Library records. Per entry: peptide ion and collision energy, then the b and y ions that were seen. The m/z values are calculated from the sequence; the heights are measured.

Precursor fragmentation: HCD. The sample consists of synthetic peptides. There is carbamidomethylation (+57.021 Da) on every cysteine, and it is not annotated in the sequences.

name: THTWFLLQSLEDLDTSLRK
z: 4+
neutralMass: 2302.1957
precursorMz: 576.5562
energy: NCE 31
mz_array: [147.113, 202.131, 239.114, 302.692, 303.214, 337.158, 340.162, 360.206, 393.700, 416.298, 416.748, 450.242, 474.261, 503.330, 526.241, 538.783, 557.788, 595.325, 604.378, 638.841, 673.309, 702.870, 719.405, 759.412, 786.393, 815.954, 832.489, 899.477, 947.516, 1027.536, 1076.558, 1189.642, 1276.674]
intensity_array: [6, 2, 20, 6, 2, 2, 14, 1, 11, 4, 10, 2, 15, 15, 14, 35, 2, 31, 37, 100, 89, 53, 47, 32, 96, 1, 27, 16, 32, 1, 27, 10, 12]
label: ["y1", "y5 3+", "b2", "y5 2+", "y2", "b5 2+", "b3", "y6 2+", "b6 2+", "y3", "y7 2+", "b7 2+", "y8 2+", "y4", "b4", "y9 2+", "b9 2+", "y10 2+", "y5", "y11 2+", "b5", "y12 2+", "y6", "y13 2+", "b6", "y14 2+", "y7", "b7", "y8", "b8", "y9", "y10", "y11"]

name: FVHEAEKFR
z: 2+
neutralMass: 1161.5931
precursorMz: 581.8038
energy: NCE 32
mz_array: [175.119, 247.144, 322.187, 384.203, 390.206, 450.282, 458.735, 508.270, 513.246, 579.325, 584.283, 650.362, 713.325, 779.405, 916.464]
intensity_array: [6, 3, 2, 14, 1, 5, 100, 10, 5, 5, 1, 24, 3, 34, 21]
label: ["y1", "b2", "y2", "b3", "y6 2+", "y3", "y7 2+", "y8 2+", "b4", "y4", "b5", "y5", "b6", "y6", "y7"]

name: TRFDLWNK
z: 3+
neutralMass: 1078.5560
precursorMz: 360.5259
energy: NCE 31
mz_array: [147.113, 258.156, 260.629, 261.156, 405.224, 447.235, 489.761, 520.251, 560.319, 633.336, 675.346]
intensity_array: [14, 18, 3, 31, 6, 25, 1, 100, 3, 9, 1]
label: ["y1", "b2", "b4 2+", "y2", "b3", "y3", "y7 2+", "b4", "y4", "b5", "y5"]

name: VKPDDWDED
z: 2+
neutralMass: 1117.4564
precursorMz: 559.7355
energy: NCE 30
mz_array: [134.045, 228.171, 263.087, 371.182, 378.114, 428.695, 440.250, 555.277, 564.194, 741.357, 856.384, 891.300, 985.426, 1019.395]
intensity_array: [100, 92, 26, 5, 8, 11, 11, 15, 8, 11, 79, 92, 23, 15]
label: ["y1", "b2", "y2", "b6 2+", "y3", "b7 2+", "b4", "b5", "y4", "b6", "b7", "y7", "b8", "y8"]

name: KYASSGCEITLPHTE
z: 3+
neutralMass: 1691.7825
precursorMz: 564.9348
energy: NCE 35
mz_array: [148.060, 242.114, 249.108, 292.166, 298.656, 363.203, 386.167, 450.235, 483.220, 537.267, 549.250, 594.288, 596.304, 697.352, 754.319, 810.436, 883.361, 939.478, 996.445, 1097.493]
intensity_array: [35, 2, 3, 2, 2, 6, 20, 5, 100, 6, 3, 14, 13, 36, 19, 8, 44, 2, 2, 2]
label: ["y1", "y4 2+", "y2", "b2", "y5 2+", "b3", "y3", "b4", "y4", "b5", "b10 2+", "b6", "y5", "y6", "b7", "y7", "b8", "y8", "b9", "b10"]

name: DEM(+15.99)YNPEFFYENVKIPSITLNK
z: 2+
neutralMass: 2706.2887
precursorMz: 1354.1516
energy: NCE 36
mz_array: [147.113, 245.077, 261.156, 374.240, 392.112, 475.287, 555.176, 588.372, 669.218, 675.404, 766.271, 772.456, 833.464, 885.540, 895.314, 906.998, 1013.635, 1020.046, 1077.068, 1112.704, 1189.451, 1226.747, 1355.789]
intensity_array: [4, 12, 29, 14, 65, 30, 13, 6, 13, 4, 2, 100, 1, 16, 3, 2, 11, 11, 2, 3, 2, 4, 2]
label: ["y1", "b2", "y2", "y3", "b3", "y4", "b4", "y5", "b5", "y6", "b6", "y7", "y14 2+", "y8", "b7", "y15 2+", "y9", "y17 2+", "y18 2+", "y10", "b9", "y11", "y12"]

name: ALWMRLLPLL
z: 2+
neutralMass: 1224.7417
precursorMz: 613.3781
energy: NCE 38
mz_array: [132.102, 185.128, 245.186, 329.678, 342.239, 371.208, 386.220, 455.323, 491.289, 502.248, 658.349, 724.508, 771.433, 855.548, 884.518, 1041.628, 1094.654, 1154.712]
intensity_array: [28, 22, 30, 7, 45, 14, 4, 2, 2, 3, 95, 12, 83, 25, 100, 50, 9, 1]
label: ["y1", "b2", "y2", "b5 2+", "y3", "b3", "b6 2+", "y4", "b8 2+", "b4", "b5", "y6", "b6", "y7", "b7", "y8", "b9", "y9"]

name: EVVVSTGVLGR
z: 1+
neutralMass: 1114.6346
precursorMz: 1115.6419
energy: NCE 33
mz_array: [175.119, 229.118, 232.140, 328.187, 345.224, 427.255, 444.293, 501.314, 514.287, 602.362, 672.356, 689.394, 771.425, 788.462, 884.509, 887.531, 986.599]
intensity_array: [83, 43, 18, 100, 29, 43, 13, 32, 12, 34, 85, 31, 56, 17, 22, 11, 61]
label: ["y1", "b2", "y2", "b3", "y3", "b4", "y4", "y5", "b5", "y6", "b7", "y7", "b8", "y8", "b9", "y9", "y10"]

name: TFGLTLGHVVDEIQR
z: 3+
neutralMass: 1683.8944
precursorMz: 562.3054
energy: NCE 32
mz_array: [175.119, 249.123, 303.178, 306.145, 416.262, 419.229, 498.267, 526.778, 545.304, 583.320, 633.844, 660.331, 690.382, 718.896, 759.400, 792.431, 858.468, 995.527, 1052.548, 1165.632, 1266.680]
intensity_array: [7, 21, 3, 16, 6, 2, 21, 19, 16, 14, 32, 16, 10, 100, 37, 10, 26, 10, 22, 5, 2]
label: ["y1", "b2", "y2", "b3", "y3", "b4", "y8 2+", "y9 2+", "y4", "y10 2+", "y11 2+", "y5", "b7", "y13 2+", "y6", "y14 2+", "y7", "y8", "y9", "y10", "y11"]

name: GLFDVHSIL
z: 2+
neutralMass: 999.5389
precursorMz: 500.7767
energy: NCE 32
mz_array: [132.102, 171.113, 415.724, 469.277, 568.345, 683.372, 756.367, 830.441]
intensity_array: [61, 68, 16, 63, 39, 53, 25, 100]
label: ["y1", "b2", "y7 2+", "y4", "y5", "y6", "b7", "y7"]

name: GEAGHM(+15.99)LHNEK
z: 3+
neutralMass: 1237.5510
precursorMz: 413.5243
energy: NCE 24
mz_array: [147.113, 187.071, 258.108, 264.132, 276.155, 390.198, 394.192, 462.721, 491.232, 526.751, 527.257, 591.272, 640.341, 787.377]
intensity_array: [4, 36, 2, 2, 2, 7, 2, 19, 28, 100, 57, 3, 6, 5]
label: ["y1", "b2", "b3", "y4 2+", "y2", "y3", "y6 2+", "y7 2+", "y8 2+", "y9 2+", "y4", "y10 2+", "y5", "y6"]

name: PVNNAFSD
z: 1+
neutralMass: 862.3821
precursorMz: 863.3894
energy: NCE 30
mz_array: [197.128, 311.171, 425.214, 496.251, 643.320, 730.352]
intensity_array: [18, 54, 60, 100, 27, 12]
label: ["b2", "b3", "b4", "b5", "b6", "b7"]

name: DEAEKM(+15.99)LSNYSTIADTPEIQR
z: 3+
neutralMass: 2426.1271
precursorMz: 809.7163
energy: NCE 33
mz_array: [175.119, 245.077, 316.114, 321.682, 416.262, 445.157, 517.727, 545.304, 599.258, 642.357, 720.287, 743.405, 833.371, 858.432, 929.469, 1034.446, 1042.553, 1143.600, 1197.509, 1230.632]
intensity_array: [17, 22, 13, 16, 14, 9, 6, 4, 22, 66, 6, 66, 15, 72, 100, 20, 23, 13, 10, 12]
label: ["y1", "b2", "b3", "y5 2+", "y3", "b4", "b9 2+", "y4", "b10 2+", "y5", "b6", "y6", "b7", "y7", "y8", "b9", "y9", "y10", "b10", "y11"]

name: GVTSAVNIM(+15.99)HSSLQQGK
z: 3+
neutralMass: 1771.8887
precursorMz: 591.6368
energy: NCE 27
mz_array: [147.113, 157.097, 204.134, 258.145, 332.193, 345.177, 416.214, 442.733, 460.251, 515.282, 516.251, 572.793, 629.814, 660.367, 679.348, 714.867, 747.400, 758.383, 808.907, 884.458, 1031.494, 1144.578, 1258.621]
intensity_array: [3, 44, 8, 18, 7, 1, 4, 4, 4, 1, 7, 8, 35, 5, 57, 61, 8, 66, 100, 8, 5, 2, 2]
label: ["y1", "b2", "y2", "b3", "y3", "b4", "b5", "y8 2+", "y4", "b6", "y9 2+", "y10 2+", "y11 2+", "y6", "y12 2+", "y13 2+", "y7", "y14 2+", "y15 2+", "y8", "y9", "y10", "y11"]